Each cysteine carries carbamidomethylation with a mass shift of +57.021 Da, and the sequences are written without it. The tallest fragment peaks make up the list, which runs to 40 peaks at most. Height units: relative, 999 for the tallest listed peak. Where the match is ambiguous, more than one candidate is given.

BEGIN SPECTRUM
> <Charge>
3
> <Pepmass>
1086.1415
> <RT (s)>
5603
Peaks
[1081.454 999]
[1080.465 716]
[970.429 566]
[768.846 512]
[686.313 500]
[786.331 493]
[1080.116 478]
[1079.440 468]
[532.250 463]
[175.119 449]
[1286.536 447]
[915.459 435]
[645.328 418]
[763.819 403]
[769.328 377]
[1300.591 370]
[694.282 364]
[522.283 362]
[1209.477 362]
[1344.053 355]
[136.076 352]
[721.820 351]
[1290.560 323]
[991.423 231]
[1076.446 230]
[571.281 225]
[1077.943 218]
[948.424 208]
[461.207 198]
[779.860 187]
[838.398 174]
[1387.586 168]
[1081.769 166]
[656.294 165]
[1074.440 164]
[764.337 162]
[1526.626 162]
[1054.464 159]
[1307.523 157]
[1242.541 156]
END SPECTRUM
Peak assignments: 175.119 = y1 +R; 461.207 = y4 +GND; 532.250 = y5 +A; 645.328 = y6 +L; 915.459 = y9 +QAA; 522.283 = y10 2+ +K; 838.398 = y16 2+; 571.281 = b5; 686.313 = b6 +D; 1209.477 = b10; 1076.446 = b9-H2O; 1080.116 = precursor-H2O 3+; 1080.465 = precursor-NH3 3+; 136.076 = Y immonium
Best hit: LRGEDDYNMDENEAESETDKQAALAGNDR
Estimated probability: 90%
Mods: none
Molecular formula: C129H202N40O57S
Monoisotopic mass: 3255.3858 Da
Mass error: +5.2 ppm
Share of listed intensity explained: 39%
Protein: Golgi membrane protein 1 (GOLM1, Q8NBJ4)
Protein positions: 345-373
Organism: Homo sapiens
Measured neutral mass: 3255.403 Da
Stretches of unproven order: L1-D5, Y7-D10, E11-E13, A14-D19, Q21-A23, G26-D28

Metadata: In terms of species, the sample is from Homo sapiens. Sample details: material: prostate tissue, FFPE radical prostatectomy; extract: whole cell protein extract, FASP digest; method: super-SILAC spike-in, SAX fractionation, Q Exactive. Protease for the digest: trypsin. Ion dissociation was performed by HCD.